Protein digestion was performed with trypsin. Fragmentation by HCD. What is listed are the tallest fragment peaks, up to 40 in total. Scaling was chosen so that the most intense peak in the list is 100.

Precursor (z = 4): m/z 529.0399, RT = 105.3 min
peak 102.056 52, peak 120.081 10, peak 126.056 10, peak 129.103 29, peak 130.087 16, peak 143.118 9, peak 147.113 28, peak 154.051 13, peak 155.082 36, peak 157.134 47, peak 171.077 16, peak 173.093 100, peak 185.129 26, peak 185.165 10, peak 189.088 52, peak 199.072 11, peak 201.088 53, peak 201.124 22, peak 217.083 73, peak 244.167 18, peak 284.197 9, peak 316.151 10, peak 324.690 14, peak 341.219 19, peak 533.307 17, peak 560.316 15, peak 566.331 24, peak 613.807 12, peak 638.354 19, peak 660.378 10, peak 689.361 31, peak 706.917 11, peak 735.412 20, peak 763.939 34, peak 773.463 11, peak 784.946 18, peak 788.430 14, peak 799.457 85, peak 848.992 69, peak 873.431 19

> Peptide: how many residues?
The peptide is 18 residues long.

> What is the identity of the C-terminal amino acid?
Residue: lysine (K).

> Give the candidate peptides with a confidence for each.
AESEVANLRLELVEQERK
Conf.: secure

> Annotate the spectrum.
147.113 (y1 +K), 560.316 (y4 +QER), 689.361 (y5 +E), 788.430 (y6 +V), 706.917 (y11^2), 763.939 (y12^2 +N), 799.457 (y13^2 +A), 533.307 (y13^3), 848.992 (y14^2 +V), 566.331 (y14^3), 638.354 (y16^3 +SE), 201.088 (b2 +AE), 129.103 (y1-18), 130.087 (y1-17), 173.093 (a2), 189.088 (internal ES-28), 199.072 (internal ES-18), 217.083 (internal ES), 316.151 (internal SEV), 102.056 (imm. E)

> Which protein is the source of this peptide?
Periplakin (PPL, O60437), residues 1184 to 1201.